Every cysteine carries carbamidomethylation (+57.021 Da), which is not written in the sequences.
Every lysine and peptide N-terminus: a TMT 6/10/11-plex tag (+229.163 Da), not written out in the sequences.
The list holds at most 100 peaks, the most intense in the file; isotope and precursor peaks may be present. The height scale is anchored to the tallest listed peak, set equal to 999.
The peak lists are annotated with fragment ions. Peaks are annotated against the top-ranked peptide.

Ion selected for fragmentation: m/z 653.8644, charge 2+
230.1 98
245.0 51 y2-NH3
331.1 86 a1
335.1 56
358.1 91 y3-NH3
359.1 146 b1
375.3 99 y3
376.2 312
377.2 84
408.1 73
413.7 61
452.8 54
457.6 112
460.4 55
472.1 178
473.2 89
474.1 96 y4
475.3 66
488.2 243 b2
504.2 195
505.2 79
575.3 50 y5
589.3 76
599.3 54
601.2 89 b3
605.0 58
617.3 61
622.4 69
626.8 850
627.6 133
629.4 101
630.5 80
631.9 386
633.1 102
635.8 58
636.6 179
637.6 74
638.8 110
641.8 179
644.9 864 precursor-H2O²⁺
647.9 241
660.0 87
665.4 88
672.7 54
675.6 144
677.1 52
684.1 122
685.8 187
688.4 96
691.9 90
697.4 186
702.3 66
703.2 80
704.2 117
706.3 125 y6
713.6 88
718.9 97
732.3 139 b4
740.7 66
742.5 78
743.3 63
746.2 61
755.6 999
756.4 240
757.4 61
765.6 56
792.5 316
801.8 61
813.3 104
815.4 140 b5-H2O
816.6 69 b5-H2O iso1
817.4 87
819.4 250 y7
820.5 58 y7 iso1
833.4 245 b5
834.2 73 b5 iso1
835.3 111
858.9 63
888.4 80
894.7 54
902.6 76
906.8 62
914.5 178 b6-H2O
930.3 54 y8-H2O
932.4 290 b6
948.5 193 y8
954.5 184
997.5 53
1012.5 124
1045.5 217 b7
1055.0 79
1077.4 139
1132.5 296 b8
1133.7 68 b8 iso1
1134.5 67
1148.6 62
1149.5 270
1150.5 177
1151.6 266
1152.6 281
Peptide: EELMTVLSR
Confidence: confident, 99%
Next best: none found
Chemical formula: C53[13C]4H100N13[15N]O18S; Mass error: -1.7 ppm; Bond coverage: 8 of 8; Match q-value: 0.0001; Protein match: Laminin subunit alpha-3 (LAMA3, Q16787); Position in protein: 1604-1612; Protein's organism: Homo sapiens; Observed mass: 1305.714 Da; Residues whose order the peaks leave open: none

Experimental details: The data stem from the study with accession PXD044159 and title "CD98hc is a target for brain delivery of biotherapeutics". Taxonomy: Homo sapiens. The proteins were cleaved with trypsin. Setup: Orbitrap Fusion, CID. MS2 resolution: low (0.5 m/z tolerance).